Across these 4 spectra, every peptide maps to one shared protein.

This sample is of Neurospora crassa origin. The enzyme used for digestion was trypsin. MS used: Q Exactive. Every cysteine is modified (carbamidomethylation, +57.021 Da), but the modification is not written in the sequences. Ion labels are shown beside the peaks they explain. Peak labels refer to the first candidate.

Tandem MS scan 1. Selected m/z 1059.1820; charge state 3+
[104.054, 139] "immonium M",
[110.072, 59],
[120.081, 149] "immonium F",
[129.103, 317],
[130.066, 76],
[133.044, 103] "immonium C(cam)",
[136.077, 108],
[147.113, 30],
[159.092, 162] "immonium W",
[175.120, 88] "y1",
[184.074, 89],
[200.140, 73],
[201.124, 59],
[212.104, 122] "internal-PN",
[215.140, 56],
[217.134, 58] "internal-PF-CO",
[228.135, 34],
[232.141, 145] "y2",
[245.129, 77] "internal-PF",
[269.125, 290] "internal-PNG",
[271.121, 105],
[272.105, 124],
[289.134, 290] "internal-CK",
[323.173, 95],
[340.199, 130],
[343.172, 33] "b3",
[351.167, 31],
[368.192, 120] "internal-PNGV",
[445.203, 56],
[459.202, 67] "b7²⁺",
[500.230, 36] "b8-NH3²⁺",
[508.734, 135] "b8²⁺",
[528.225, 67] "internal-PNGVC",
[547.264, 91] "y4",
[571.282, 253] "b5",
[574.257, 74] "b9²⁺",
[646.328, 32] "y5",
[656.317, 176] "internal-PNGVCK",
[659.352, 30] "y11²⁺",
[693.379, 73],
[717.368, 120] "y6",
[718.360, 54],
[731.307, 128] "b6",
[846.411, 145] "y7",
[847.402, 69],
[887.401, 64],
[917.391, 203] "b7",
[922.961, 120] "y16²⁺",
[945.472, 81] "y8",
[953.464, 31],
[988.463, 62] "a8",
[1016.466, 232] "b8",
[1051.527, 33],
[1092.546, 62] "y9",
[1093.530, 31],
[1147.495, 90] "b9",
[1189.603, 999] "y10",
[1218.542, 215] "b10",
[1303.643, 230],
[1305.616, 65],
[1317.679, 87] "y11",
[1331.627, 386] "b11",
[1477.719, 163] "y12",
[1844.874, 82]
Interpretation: RGEIDCWVMALPNGVCKPFVEAVWEGR
Reliability: 0.99

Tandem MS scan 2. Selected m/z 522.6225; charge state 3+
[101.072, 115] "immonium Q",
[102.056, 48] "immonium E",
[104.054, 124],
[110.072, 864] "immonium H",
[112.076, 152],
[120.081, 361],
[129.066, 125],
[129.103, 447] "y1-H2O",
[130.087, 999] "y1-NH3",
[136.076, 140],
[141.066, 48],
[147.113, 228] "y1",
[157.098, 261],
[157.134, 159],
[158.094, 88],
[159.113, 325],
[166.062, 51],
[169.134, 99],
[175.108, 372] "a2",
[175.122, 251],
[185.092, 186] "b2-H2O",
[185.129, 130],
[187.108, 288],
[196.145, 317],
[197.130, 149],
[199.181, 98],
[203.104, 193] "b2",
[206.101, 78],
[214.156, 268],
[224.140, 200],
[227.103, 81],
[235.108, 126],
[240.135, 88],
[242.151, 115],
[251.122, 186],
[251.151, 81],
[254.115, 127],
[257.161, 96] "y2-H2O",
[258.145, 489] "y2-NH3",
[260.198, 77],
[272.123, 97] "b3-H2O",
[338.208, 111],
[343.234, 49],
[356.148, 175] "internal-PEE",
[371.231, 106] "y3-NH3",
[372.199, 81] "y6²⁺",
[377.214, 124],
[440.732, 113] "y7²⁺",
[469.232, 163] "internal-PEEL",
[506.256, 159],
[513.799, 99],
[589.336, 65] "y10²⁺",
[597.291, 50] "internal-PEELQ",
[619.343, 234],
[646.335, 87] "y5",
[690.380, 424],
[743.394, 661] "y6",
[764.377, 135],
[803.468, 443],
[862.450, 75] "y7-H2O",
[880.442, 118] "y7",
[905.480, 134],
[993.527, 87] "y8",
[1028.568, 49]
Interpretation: TTSVAIIHPEELQK
Reliability: 0.99

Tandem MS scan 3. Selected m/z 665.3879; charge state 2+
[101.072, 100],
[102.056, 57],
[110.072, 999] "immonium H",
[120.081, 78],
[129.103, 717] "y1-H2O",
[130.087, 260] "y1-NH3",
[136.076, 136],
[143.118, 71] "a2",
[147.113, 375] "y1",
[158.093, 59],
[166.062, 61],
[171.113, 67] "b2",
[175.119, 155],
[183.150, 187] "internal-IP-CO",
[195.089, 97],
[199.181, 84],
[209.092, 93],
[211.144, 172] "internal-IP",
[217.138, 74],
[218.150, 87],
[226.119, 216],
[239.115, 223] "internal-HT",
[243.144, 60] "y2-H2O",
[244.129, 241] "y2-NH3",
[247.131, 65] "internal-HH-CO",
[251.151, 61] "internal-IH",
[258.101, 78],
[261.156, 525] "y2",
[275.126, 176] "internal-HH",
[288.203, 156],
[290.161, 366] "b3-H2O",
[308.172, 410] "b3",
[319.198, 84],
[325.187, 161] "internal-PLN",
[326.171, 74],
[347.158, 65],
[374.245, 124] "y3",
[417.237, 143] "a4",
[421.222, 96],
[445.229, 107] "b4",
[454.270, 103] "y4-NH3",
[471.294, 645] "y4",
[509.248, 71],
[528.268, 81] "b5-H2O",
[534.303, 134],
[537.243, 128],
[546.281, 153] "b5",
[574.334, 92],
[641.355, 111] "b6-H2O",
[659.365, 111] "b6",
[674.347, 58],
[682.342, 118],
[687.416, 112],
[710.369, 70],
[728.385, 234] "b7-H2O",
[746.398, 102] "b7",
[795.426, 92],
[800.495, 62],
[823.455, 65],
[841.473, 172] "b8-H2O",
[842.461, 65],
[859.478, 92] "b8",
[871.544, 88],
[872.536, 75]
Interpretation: GIHHTISIPLNK
Reliability: 0.99

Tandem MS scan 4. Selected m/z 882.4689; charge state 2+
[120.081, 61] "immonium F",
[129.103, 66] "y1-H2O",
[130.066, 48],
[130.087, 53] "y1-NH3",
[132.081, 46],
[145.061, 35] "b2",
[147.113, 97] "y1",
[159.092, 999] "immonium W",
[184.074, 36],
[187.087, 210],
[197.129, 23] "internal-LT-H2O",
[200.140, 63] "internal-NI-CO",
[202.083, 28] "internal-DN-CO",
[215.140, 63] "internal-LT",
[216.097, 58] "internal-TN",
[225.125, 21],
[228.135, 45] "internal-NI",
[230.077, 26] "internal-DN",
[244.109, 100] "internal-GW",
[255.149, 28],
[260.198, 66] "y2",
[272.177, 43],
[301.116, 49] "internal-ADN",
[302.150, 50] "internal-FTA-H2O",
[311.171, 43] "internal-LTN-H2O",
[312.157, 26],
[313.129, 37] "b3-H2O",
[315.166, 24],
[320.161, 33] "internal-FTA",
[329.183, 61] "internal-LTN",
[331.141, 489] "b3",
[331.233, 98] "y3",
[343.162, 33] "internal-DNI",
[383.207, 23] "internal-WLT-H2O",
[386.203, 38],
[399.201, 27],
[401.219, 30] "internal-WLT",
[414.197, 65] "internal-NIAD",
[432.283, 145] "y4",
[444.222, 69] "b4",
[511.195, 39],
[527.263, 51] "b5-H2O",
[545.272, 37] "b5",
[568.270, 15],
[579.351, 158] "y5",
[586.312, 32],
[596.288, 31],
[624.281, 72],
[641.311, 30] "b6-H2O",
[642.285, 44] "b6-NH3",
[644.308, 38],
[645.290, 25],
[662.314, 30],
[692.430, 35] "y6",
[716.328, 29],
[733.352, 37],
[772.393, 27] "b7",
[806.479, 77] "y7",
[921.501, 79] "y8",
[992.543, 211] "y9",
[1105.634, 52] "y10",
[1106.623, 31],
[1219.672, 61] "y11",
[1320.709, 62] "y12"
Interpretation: SGWLTNIADNIFTALK
Reliability: 0.99

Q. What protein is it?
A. Protein arg-6, mitochondrial (arg-6, P54898).

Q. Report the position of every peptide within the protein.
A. TTSVAIIHPEELQK (304-317), SGWLTNIADNIFTALK (412-427), RGEIDCWVMALPNGVCKPFVEAVWEGR (617-643), GIHHTISIPLNK (771-782).

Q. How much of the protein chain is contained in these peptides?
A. Sequence coverage is 8% (69 of 871 residues).